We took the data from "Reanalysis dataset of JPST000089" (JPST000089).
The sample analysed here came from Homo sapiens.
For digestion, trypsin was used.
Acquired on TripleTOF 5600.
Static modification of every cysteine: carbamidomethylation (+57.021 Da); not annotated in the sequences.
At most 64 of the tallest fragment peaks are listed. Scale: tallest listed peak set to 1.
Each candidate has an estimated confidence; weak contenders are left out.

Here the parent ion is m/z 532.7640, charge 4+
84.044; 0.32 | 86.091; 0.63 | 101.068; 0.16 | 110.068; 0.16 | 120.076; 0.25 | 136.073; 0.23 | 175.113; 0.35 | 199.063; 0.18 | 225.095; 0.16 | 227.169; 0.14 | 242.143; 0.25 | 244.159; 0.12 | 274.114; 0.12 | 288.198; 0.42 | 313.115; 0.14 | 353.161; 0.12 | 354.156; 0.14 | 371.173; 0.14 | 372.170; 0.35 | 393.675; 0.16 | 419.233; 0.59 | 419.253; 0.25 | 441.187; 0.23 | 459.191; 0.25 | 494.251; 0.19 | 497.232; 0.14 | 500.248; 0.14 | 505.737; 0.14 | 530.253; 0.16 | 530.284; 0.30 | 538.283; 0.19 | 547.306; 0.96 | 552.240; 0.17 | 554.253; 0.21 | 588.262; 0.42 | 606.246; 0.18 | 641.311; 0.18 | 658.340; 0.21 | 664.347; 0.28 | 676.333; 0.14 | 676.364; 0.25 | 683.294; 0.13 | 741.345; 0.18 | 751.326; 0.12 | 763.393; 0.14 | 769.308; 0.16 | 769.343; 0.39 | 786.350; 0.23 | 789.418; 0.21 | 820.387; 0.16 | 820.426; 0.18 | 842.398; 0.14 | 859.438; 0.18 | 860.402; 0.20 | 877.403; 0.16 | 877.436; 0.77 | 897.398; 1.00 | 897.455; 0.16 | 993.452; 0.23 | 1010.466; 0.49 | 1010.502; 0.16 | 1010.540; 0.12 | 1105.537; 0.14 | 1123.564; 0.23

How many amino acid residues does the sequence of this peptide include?
18 residues long.

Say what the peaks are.
84.044 imm. E-H2O
101.068 imm. Q
175.113 y1
225.095 int(HS)
288.198 y2
354.156 b3-H2O
372.170 b3
419.253 y3
441.187 b4-H2O
459.191 b4
494.251 y9-H2O²⁺
497.232 b8-NH3²⁺
505.737 b8²⁺
530.284 y4-NH3
547.306 y4
588.262 b5-H2O
606.246 b5
658.340 y5-H2O
676.333 y5
741.345 a6
751.326 b6-H2O
763.393 y6
769.343 b6
820.387 y7
859.438 y8-H2O
860.402 y8-NH3
877.436 y8
897.398 b7
993.452 b8-NH3
1010.466 b8
1105.537 b9-H2O
1123.564 b9

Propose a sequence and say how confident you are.
- SFHSFYQLLQGGSEQMLR - 99%